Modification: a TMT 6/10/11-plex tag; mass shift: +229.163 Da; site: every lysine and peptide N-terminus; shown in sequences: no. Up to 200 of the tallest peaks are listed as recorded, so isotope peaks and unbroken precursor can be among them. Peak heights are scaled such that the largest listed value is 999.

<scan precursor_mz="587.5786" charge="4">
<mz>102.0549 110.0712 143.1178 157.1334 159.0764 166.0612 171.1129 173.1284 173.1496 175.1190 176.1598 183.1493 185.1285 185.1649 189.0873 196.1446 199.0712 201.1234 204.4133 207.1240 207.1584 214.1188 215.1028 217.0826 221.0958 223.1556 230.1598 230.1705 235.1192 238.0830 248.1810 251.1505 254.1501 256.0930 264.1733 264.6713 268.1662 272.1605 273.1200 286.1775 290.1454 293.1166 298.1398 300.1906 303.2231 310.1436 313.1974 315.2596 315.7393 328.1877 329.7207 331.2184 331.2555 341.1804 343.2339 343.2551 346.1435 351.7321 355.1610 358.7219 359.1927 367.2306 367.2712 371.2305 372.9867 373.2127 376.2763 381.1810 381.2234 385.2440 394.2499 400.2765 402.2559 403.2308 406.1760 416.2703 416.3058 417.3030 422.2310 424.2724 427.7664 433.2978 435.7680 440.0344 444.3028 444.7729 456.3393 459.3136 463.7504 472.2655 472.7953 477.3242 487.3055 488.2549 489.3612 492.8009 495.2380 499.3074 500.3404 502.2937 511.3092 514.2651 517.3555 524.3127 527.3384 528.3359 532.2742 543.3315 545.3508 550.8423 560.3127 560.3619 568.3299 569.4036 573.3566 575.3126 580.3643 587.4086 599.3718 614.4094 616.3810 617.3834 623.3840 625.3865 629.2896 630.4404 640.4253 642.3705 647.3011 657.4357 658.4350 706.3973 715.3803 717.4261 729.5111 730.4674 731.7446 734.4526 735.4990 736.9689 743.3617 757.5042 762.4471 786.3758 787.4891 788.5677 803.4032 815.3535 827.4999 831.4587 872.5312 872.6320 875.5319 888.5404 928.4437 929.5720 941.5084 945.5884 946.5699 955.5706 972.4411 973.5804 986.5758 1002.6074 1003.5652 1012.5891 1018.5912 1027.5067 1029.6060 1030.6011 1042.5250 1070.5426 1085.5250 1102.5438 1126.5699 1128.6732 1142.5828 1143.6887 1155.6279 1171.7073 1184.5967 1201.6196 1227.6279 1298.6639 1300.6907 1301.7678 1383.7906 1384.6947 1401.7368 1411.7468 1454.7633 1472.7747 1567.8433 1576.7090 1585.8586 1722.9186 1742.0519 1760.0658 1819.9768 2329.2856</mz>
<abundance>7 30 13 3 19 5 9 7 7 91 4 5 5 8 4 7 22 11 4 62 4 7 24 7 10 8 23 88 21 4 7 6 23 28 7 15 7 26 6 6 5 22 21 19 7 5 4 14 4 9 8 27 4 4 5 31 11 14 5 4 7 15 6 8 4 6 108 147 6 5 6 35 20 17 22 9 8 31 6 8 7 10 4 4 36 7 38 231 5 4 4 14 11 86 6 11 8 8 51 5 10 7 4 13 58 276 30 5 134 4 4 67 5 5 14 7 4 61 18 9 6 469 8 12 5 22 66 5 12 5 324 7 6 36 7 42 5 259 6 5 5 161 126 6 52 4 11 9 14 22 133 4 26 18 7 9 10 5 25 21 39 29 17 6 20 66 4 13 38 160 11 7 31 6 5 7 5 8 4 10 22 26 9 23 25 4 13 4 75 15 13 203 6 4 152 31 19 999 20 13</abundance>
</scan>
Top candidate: LGQPHLATVVIGERDELDR
Match confidence: 99%
PTMs: only the fixed ones
Elemental formula: C99[13C]4H172N29[15N]O32
Calculated monoisotopic mass: 2346.2858 Da
Error: -0.2 ppm
Intensity explained: 30%
Bond coverage: 17 of 18
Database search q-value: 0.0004
Taxon: Canis lupus
Order not fixed by the main ion series: G12-E13
Ions assigned: 528.3359 (b3+) | 734.4526 (a5+) | 1472.7747 (y13+) | 1585.8586 (y14+) | 762.4471 (b5+) | 175.1190 (y1+) | 230.1705 (tag ion) | 1401.7368 (y12+) | 500.3404 (a3+) | 972.4411 (y8-NH3+) | 1029.6060 (b8-H2O+) | 400.2765 (b2+) | 1722.9186 (y15+) | 343.2551 (b1+) | 1085.5250 (y9-NH3+) | 110.0712 (immonium H) | 532.2742 (y4+) | 875.5319 (b6+) | 1201.6196 (y10+) | 272.1605 (int(ATV)) | 1300.6907 (y11+) | 946.5699 (b7+) | 254.1501 (int(ATV-H2O)) | 1184.5967 (y10-NH3+) | 1819.9768 (y16+) | 300.1906 (int(TVV)) | 403.2308 (y3+) | 315.2596 (a1+) | 524.3127 (b8++) | 1454.7633 (y13-H2O+) | 625.3865 (b4+) | 647.3011 (y5+) | 803.4032 (y6+) | 511.3092 (b3-NH3+) | 495.2380 (y8++) | 371.2305 (int(ATVV)) | 623.3840 (b10++) | 268.1662 (int(LAT-H2O)) | 1128.6732 (b9-H2O+) | 514.2651 (y4-H2O+) | 102.0549 (immonium E) | 786.3758 (y6-NH3+) | 1102.5438 (y9+) | 273.1200 (y2-NH3+) | 1567.8433 (y14-H2O+) | 286.1775 (int(LAT)) | 373.2127 (b5-NH3++) | 629.2896 (y5-H2O+) | 290.1454 (y2+) | 385.2440 (int(LATV))

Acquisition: Sampled organism(s): Canis lupus familiaris. Conditions of this sample: strain: MDCK-II. enzyme=trypsin. Which instrument? Orbitrap Fusion Lumos.